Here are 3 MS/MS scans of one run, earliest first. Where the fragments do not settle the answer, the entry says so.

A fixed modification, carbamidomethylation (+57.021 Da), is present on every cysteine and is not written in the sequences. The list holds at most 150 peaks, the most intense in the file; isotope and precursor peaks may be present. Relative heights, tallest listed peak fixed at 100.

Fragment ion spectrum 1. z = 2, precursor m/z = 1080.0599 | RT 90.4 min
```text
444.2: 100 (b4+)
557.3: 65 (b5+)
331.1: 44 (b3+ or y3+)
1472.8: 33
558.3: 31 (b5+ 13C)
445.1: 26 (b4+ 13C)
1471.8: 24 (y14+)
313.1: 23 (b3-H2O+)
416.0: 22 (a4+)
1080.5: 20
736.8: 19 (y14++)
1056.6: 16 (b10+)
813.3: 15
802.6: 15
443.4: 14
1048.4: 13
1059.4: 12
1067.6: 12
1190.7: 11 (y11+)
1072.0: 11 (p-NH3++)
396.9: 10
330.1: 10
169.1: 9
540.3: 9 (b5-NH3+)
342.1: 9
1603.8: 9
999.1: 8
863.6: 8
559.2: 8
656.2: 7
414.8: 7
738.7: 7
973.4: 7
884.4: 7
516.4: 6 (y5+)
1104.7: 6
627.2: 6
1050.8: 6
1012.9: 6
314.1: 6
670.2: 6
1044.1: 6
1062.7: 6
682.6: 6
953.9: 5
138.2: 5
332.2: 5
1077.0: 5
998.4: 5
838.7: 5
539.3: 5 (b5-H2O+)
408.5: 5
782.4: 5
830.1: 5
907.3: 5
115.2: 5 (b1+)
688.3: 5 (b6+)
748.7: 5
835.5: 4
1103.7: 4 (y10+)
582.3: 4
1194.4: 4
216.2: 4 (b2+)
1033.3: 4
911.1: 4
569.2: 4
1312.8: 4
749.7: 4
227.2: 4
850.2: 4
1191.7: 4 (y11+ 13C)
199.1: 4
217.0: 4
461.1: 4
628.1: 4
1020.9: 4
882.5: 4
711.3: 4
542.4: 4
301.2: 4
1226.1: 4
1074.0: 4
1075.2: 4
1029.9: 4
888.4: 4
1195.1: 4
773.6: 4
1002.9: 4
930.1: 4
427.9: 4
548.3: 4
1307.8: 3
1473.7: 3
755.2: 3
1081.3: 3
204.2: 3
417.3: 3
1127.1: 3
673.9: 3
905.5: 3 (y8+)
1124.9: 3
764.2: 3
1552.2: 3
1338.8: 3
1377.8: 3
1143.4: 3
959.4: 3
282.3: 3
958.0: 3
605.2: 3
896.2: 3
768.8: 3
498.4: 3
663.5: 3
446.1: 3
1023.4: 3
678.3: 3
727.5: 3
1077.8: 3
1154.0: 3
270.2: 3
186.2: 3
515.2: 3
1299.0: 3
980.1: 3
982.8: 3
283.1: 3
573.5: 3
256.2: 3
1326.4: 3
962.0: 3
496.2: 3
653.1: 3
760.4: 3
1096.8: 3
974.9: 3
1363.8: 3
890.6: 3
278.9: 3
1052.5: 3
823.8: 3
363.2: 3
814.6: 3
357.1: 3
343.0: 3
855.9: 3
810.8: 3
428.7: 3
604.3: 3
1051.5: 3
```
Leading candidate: [Carbamyl]-ATDILMPALSPTMEEGKLAK
How sure: 0.85
Not ruled out: [Carbamyl]-ATDILMPALSPTMEEGLKAK [0.05]
Modified residues: carbamylation on the N-terminus | Chemical formula: C93H159N23O31S2 | Explained intensity: 41% | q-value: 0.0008 | Precursor neutral mass: 2158.105 Da

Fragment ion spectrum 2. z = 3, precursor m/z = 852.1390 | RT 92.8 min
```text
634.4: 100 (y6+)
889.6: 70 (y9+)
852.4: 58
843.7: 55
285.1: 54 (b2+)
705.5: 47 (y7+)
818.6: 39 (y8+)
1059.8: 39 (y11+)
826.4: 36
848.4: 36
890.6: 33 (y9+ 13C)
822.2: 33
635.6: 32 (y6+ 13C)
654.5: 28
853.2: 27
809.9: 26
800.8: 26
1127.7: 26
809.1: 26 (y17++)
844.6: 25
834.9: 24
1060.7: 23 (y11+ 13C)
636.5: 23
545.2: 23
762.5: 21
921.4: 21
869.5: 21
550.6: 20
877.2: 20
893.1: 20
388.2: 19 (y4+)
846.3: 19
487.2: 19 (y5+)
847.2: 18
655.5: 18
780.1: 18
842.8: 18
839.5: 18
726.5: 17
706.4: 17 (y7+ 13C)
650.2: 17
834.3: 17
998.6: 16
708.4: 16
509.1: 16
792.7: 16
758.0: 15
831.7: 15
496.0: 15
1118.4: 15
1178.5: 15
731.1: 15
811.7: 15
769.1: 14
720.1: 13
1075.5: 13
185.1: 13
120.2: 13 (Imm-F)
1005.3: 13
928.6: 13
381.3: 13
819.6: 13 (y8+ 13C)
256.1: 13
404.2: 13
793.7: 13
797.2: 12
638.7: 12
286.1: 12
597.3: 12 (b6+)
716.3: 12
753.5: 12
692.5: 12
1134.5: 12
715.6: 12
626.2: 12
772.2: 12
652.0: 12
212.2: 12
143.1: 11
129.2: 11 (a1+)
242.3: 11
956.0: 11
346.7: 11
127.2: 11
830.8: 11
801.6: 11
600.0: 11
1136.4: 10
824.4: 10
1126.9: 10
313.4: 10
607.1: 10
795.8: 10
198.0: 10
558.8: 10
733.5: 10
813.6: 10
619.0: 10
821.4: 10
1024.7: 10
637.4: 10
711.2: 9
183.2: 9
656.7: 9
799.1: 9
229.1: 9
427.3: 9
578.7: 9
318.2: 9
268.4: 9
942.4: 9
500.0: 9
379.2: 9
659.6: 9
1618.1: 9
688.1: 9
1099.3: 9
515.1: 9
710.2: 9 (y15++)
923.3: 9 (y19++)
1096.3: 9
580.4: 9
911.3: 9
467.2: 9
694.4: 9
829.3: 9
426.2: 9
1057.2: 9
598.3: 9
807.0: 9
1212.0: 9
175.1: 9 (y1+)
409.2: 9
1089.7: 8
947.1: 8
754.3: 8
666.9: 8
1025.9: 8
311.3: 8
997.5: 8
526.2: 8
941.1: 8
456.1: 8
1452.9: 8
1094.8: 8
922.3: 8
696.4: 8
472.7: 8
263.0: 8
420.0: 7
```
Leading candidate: [Carbamyl]-LKPGGTLVEPTSGNTGIALAFVAAAR
How sure: 0.80
Precursor neutral mass: 2553.395 Da

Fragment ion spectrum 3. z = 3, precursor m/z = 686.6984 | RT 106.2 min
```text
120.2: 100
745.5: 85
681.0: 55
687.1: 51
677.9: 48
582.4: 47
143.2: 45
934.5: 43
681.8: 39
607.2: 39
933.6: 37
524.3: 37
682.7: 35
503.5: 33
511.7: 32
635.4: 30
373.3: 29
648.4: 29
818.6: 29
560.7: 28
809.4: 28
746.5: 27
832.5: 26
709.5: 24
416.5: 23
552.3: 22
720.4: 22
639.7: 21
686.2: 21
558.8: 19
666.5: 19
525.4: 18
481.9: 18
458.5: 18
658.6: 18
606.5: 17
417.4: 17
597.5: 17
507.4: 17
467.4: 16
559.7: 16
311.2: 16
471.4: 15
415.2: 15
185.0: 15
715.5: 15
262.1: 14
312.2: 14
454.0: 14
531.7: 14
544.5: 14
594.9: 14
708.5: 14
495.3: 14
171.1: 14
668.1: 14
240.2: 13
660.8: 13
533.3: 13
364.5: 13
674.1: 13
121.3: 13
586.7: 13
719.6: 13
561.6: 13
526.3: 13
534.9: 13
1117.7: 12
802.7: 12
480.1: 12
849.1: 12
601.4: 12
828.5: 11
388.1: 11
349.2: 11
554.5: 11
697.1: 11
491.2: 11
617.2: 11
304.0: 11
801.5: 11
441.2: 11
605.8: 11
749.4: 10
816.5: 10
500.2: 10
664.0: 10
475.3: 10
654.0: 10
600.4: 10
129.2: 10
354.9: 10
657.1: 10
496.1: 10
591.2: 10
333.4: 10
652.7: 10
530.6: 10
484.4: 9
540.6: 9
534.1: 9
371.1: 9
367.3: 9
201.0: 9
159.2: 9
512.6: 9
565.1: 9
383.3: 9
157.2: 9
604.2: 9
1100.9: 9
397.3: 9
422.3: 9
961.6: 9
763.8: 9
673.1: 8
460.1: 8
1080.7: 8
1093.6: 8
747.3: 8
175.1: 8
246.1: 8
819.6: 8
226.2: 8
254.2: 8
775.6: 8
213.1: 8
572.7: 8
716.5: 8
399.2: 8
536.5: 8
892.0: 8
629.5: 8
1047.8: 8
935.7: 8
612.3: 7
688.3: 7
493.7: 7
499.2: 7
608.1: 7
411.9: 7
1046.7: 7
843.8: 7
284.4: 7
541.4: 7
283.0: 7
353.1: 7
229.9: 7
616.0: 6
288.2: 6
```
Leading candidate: no peptide assigned
Precursor neutral mass: 2057.073 Da

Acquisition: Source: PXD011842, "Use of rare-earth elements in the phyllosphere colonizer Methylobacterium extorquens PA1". The biological material was derived from Methylorubrum extorquens PA1. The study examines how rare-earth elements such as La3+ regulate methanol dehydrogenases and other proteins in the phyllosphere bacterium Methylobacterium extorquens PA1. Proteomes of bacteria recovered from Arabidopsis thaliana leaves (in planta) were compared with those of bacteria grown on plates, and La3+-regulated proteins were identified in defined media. Enzyme: trypsin. Instrument used: Orbitrap Fusion. Fragmentation used: HCD. MS2 resolution: low (0.5 m/z tolerance).